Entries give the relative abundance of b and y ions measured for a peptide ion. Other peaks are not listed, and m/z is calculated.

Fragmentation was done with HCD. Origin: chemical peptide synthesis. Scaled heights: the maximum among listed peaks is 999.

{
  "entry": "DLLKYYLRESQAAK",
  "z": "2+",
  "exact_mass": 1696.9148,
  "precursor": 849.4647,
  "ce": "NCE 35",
  "productMz": [147.113,218.150,229.118,289.187,342.202,417.246,470.297,504.278,614.820,633.361,641.346,678.867,705.375,735.409,740.893,776.412,789.421,791.951,796.424,902.505,909.508,1065.569,1194.652,1228.632,1356.727,1409.742,1469.811,1480.779],
  "ab": [400,330,999,210,210,30,40,90,50,220,40,280,40,210,70,50,150,110,30,200,20,480,30,779,200,30,20,20],
  "ion": ["y1","y2","b2","y3","b3","y4","b4","y5","y10²⁺","b5","b10²⁺","y11²⁺","b11²⁺","y12²⁺","b12²⁺","b13²⁺","y7","y13²⁺","b6","y8","b7","y9","b9","y10","y11","b11","y12","b12"]
}

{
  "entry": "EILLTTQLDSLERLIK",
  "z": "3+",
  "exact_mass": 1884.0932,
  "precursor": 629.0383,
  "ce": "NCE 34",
  "productMz": [147.113,187.144,243.134,260.197,356.218,373.281,429.774,487.287,529.382,543.830,607.859,658.383,708.906,765.448,771.509,799.456,821.991,858.541,878.533,973.568,1086.652,1214.710,1315.758,1416.806],
  "ab": [150,30,290,70,80,30,30,20,80,50,160,390,999,490,50,10,410,270,10,360,300,110,70,70],
  "ion": ["y1","y3²⁺","b2","y2","b3","y3","y7²⁺","y8²⁺","y4","y9²⁺","y10²⁺","y11²⁺","y12²⁺","y13²⁺","y6","b7","y14²⁺","y7","y15²⁺","y8","y9","y10","y11","y12"]
}

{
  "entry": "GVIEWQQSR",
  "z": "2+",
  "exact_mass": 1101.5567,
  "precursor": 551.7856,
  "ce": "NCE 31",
  "productMz": [157.097,175.119,262.151,270.181,352.677,390.210,399.224,473.741,518.268,585.303,704.347,833.390,946.474],
  "ab": [120,50,100,180,80,190,60,40,350,20,999,919,330],
  "ion": ["b2","y1","y2","b3","y5²⁺","y3","b4","y7²⁺","y4","b5","y5","y6","y7"]
}

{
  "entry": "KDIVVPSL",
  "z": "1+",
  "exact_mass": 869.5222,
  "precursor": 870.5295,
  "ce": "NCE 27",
  "productMz": [244.129,316.187,357.213,415.255,456.282,555.350,652.403,739.435],
  "ab": [50,70,50,60,140,999,30,20],
  "ion": ["b2","y3","b3","y4","b4","b5","b6","b7"]
}

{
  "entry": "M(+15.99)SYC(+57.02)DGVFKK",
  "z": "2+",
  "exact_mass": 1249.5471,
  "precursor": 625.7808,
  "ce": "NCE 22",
  "productMz": [147.113,235.075,275.208,398.138,422.276,427.215,508.747,521.345,552.263,558.169,578.366,673.196,693.393,730.217,829.286,853.424,976.354,1016.487,1103.519,1104.449],
  "ab": [460,669,310,370,370,30,270,30,100,120,999,729,260,20,200,589,180,549,210,200],
  "ion": ["y1","b2","y2","b3","y3","y7²⁺","y8²⁺","y4","y9²⁺","b4","y5","b5","y6","b6","b7","y7","b8","y8","y9","b9"]
}

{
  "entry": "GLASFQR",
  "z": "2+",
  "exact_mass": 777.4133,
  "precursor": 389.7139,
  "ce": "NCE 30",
  "productMz": [171.113,175.119,242.150,303.178,450.246,537.278,608.315],
  "ab": [350,110,40,60,160,460,999],
  "ion": ["b2","y1","b3","y2","y3","y4","y5"]
}

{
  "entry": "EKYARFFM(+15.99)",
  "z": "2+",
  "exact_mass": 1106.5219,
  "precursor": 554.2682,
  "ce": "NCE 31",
  "productMz": [166.053,258.145,313.122,421.208,489.747,616.291,648.346,687.328,795.415,850.392,942.483],
  "ab": [250,40,90,90,100,130,30,420,40,999,50],
  "ion": ["y1","b2","y2","b3","y7²⁺","y4","b5","y5","b6","y6","b7"]
}

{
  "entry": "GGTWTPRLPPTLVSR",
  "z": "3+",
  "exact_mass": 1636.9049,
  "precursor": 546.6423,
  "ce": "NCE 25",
  "productMz": [115.050,175.119,216.098,262.151,336.706,361.219,385.232,402.177,435.235,474.303,483.761,503.225,519.825,532.288,568.351,575.351,618.875,672.404,711.914,732.404,756.379,762.438,769.457,869.463],
  "ab": [10,10,80,20,30,70,320,20,20,80,60,40,20,10,989,80,999,300,569,20,10,70,110,90],
  "ion": ["b2","y1","b3","y2","y6²⁺","y3","y7²⁺","b4","b8²⁺","y4","b9²⁺","b5","y9²⁺","b10²⁺","y10²⁺","y5","y11²⁺","y6","y12²⁺","b14²⁺","b7","y13²⁺","y7","b8"]
}

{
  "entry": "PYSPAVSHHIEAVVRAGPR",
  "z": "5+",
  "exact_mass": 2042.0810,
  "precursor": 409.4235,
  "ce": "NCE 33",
  "productMz": [175.119,261.123,272.172,328.204,329.193,348.155,377.738,400.230,402.235,413.256,445.208,447.921,476.932,477.778,509.955,516.245,533.634,534.320,565.985,602.849,671.379,714.895,799.947,825.505,954.548,1067.632],
  "ab": [100,240,10,40,40,539,30,90,260,310,60,170,140,350,60,150,50,679,10,999,40,80,20,40,50,10],
  "ion": ["y1","b2","y2","y6²⁺","y3","b3","y7²⁺","y4","y11³⁺","y8²⁺","b4","y12³⁺","y13³⁺","y9²⁺","y14³⁺","b5","y15³⁺","y10²⁺","y16³⁺","y11²⁺","y12²⁺","y13²⁺","y15²⁺","y8","y9","y10"]
}

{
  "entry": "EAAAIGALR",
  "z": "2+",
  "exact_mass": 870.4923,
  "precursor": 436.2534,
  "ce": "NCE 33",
  "productMz": [175.119,201.087,265.176,272.124,288.203,343.161,359.240,416.262,529.346,600.383,671.420,742.457],
  "ab": [120,120,30,90,30,40,50,999,529,310,350,40],
  "ion": ["y1","b2","y5²⁺","b3","y2","b4","y3","y4","y5","y6","y7","y8"]
}